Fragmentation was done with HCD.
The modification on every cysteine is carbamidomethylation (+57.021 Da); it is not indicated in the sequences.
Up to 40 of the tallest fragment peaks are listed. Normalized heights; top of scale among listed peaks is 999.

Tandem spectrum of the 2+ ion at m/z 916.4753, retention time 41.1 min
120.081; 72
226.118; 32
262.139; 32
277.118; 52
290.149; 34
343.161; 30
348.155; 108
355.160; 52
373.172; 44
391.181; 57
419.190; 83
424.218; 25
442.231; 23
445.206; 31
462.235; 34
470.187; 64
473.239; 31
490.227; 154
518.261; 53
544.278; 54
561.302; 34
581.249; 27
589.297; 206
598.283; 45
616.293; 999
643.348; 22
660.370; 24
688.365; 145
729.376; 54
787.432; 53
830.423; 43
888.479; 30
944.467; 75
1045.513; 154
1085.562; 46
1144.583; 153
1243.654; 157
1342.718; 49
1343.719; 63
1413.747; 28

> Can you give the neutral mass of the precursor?
Using (m/z − 1.00728) × 2, the mass is 1830.936 Da.

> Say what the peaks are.
262.139 y2 +DK
391.181 y3 +E
616.293 y5 +PQ
729.376 y6 +I
830.423 y7 +T
944.467 y8 +N
1045.513 y9 +T
1144.583 y10 +V
1243.654 y11 +V
1342.718 y12 +V
1413.747 y13 +A
290.149 b3 +AAF
419.190 b4 +E
490.227 b5 +A
589.297 b6 +V
688.365 b7 +V
787.432 b8 +V
888.479 b9 +T
373.172 y3-H2O
598.283 y5-H2O
1085.562 b11-H2O
462.235 a5
561.302 a6
660.370 a7
226.118 internal PQ
277.118 internal FE
348.155 internal AFE
355.160 internal PQE
470.187 internal PQED
120.081 F immonium
1343.719 y12 13C

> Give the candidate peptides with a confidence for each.
AAFEAVVVTNTIPQEDK, very strong, 99%

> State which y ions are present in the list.
y2, y3, y5, y6, y7, y8, y9, y10, y11, y12 and y13.

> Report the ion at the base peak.
The peak at m/z 616.293 belongs to y5, i.e. the last 5 residues (PQEDK), charge 1+.